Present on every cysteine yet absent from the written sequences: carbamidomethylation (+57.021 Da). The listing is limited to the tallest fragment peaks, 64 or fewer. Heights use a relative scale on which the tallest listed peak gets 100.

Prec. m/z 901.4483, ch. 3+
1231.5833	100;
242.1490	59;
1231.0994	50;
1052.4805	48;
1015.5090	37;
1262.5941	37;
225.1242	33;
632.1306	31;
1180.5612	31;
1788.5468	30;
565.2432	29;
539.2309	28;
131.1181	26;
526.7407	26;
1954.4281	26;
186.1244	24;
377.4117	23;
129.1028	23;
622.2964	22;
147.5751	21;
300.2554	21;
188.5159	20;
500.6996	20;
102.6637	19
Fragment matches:
mz,ion
1052.4805,y10
526.7407,y10(2+)
1262.5941,y12
1015.5090,y20(2+)
1180.5612,y23(2+)
1231.0994,y24(2+)
242.1490,b2
225.1242,b2-NH3
186.1244,int GK
First choice: IQTSNEGPSVELGKPLPGSDSFEASR, 60%

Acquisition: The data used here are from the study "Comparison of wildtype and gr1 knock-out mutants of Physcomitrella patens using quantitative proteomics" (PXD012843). The sample is from Physcomitrium patens. The sample: material: protonema; treatment: high light; time: 1 h; mixed genotypes: wild type background (plastid roGFP2 sensor line) and gr1 knockout. The sample was digested using trypsin. Instrument and fragmentation method: Q Exactive, HCD.